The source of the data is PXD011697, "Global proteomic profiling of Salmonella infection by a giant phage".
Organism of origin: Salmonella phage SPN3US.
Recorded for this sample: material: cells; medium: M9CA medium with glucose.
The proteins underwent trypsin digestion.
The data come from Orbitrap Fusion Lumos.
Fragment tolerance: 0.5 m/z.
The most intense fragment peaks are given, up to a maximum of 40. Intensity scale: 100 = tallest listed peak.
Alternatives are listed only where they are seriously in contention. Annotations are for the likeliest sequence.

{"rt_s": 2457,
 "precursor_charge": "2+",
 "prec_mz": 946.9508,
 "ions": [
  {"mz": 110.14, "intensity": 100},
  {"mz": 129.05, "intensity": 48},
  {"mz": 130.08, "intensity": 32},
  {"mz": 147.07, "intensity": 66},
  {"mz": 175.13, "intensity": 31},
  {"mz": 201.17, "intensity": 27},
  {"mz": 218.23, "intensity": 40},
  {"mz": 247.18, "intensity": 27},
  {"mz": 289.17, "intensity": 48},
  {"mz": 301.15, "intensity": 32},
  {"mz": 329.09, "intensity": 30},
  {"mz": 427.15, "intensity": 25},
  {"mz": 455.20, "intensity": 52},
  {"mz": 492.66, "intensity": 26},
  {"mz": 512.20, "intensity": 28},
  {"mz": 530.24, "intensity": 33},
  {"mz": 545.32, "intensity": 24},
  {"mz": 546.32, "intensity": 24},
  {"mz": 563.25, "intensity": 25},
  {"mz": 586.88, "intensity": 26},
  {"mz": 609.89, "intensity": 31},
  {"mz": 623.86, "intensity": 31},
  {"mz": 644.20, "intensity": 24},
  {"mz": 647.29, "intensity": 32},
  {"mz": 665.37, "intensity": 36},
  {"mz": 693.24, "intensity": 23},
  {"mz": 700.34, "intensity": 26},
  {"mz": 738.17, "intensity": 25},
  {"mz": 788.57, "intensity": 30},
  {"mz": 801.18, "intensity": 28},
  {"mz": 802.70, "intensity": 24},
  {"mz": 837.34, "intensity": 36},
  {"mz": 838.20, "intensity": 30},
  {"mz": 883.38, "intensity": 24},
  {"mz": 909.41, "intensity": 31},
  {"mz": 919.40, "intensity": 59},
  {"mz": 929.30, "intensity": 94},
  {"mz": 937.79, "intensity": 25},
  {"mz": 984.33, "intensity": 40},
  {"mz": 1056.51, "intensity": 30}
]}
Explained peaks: 147.07 = y1, 218.23 = y2, 289.17 = y3, 647.29 = y6, 909.41 = y8, 1056.51 = y9, 788.57 = y14²⁺, 247.18 = b2, 455.20 = b4, 512.20 = b5, 700.34 = b7, 837.34 = b8, 984.33 = b9, 492.66 = b9²⁺, 623.86 = b11²⁺, 129.05 = y1-H2O, 201.17 = y2-NH3, 427.15 = a4, 937.79 = precursor-H2O²⁺, 110.14 = immonium H
Call: (+26.02)-YGAHGTSHFYVTQEAAK - very likely, 90%
PTMs: an acetaldehyde adduct on the N-terminus
Theoretical neutral mass: 1891.8853 Da
Error: +0.9 ppm
Bond coverage: 11 of 16
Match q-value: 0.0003
Measured neutral mass: 1891.887 Da